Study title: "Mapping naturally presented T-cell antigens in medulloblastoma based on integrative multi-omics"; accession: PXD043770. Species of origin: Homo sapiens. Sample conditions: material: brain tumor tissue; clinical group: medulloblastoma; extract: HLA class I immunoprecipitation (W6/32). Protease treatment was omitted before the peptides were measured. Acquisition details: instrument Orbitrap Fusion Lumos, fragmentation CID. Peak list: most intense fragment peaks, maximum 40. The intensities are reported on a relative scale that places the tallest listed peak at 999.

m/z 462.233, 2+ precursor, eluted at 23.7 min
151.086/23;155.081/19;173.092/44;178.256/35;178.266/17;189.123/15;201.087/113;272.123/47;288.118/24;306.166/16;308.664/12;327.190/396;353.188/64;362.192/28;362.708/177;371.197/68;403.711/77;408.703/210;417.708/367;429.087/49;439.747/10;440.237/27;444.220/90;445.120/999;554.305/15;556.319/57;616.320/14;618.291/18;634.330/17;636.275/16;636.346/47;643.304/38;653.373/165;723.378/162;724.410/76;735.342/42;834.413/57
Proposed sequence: AESPNHVVA
Conf.: 99%
Close rivals: -
PTMs: none | Calculated mass: 922.4508 Da | Matched intensity: 33% | From protein: Prolyl 4-hydroxylase subunit alpha-3 (P4HA3, Q7Z4N8) | Residues: 275-283 | Species: Homo sapiens | Observed mass: 922.451 Da
Annotation:
151.086/23 (?);155.081/19 (?);173.092/44 (a2);178.256/35 (?);178.266/17 (?);189.123/15 (y2);201.087/113 (b2);272.123/47 (?);288.118/24 (b3);306.166/16 (?);308.664/12 (?);327.190/396 (?);353.188/64 (y7-18^2+);362.192/28 (y7^2+);362.708/177 (?);371.197/68 (?);403.711/77 (?);408.703/210 (b8-18^2+);417.708/367 (b8^2+);429.087/49 (?);439.747/10 (?);440.237/27 (?);444.220/90 (?);445.120/999 (?);554.305/15 (?);556.319/57 (?);616.320/14 (?);618.291/18 (?);634.330/17 (?);636.275/16 (b6);636.346/47 (y6);643.304/38 (?);653.373/165 (?);723.378/162 (y7);724.410/76 (?);735.342/42 (b7);834.413/57 (b8)